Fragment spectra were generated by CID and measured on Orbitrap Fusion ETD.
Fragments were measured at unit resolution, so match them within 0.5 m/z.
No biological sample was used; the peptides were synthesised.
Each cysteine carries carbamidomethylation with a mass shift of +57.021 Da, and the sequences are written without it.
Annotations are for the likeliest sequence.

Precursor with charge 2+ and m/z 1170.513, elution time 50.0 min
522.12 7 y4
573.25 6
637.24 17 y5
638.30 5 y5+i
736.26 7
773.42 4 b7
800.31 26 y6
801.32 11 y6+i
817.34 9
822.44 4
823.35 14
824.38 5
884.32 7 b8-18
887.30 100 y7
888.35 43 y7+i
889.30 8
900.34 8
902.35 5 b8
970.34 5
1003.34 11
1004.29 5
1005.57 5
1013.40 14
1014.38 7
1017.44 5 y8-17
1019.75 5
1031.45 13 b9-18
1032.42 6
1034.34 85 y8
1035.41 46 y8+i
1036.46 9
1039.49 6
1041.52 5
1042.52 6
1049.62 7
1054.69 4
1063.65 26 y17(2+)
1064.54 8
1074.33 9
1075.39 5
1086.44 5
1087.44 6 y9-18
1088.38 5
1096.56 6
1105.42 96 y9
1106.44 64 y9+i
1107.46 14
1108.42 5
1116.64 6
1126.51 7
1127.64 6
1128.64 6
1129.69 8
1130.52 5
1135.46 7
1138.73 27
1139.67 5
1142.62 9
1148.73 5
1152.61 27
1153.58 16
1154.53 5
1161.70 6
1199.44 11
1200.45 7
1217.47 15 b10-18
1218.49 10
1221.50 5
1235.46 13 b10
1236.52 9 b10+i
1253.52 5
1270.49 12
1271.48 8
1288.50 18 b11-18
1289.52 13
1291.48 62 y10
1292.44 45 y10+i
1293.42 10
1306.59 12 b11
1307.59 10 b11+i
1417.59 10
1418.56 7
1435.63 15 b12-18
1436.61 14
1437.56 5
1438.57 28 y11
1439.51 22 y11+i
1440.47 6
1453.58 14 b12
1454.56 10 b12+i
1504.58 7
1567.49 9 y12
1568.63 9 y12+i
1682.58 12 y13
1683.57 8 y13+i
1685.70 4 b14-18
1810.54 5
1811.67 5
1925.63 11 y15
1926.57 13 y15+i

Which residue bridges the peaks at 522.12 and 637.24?
The interval measures 115.12 and matches aspartate (D), residue mass 115.03.

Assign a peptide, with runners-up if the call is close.
1. TLSIDQDEFWAFSYDEM[Oxidation]AR | very strong, 99%

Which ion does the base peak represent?
m/z 887.30 corresponds to y7, i.e. the last 7 residues (SYDEMAR), charge 1+.

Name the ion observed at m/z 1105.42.
The peak at m/z 1105.42 is the ion y9, which here means the last 9 residues (AFSYDEMAR), charge 1+.

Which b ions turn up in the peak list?
b7, b8, b10, b11 and b12.